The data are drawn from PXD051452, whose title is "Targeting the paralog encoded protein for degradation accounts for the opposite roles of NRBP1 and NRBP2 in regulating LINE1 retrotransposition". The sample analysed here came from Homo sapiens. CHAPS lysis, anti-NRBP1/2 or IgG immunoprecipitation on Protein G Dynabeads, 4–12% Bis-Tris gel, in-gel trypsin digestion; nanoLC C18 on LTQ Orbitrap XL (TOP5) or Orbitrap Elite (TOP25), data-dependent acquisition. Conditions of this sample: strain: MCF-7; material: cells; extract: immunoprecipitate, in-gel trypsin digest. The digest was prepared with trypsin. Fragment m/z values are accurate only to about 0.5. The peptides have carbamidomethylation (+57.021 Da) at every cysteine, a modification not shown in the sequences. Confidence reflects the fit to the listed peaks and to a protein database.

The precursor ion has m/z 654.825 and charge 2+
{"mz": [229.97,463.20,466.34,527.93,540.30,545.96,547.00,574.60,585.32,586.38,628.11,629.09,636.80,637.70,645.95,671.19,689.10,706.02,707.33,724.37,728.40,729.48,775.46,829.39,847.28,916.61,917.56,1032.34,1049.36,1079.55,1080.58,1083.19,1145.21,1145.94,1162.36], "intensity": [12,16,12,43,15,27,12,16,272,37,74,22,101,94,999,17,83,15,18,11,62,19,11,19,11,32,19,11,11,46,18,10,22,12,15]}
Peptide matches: {"QTYSTE(me)PNNLK": "probable"}
Molecular formula: C56H89N15O21 | Monoisotopic mass: 1307.6357 Da | Intensity explained: 69% | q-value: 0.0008 | Source protein: Large ribosomal subunit protein eL28 (RPL28, P46779) | Neutral mass: 1307.635 Da | Order not fixed by the main ion series: Q1-T2, S4-T5, P7-K11
Assigned peaks: 463.20 b4-NH3 | 585.32 y5 | 586.38 y5 M+1 | 645.95 precursor-H2O++ | 728.40 y6 | 729.48 y6 M+1 | 916.61 y8 | 917.56 y8 M+1 | 1079.55 y9 | 1080.58 y9 M+1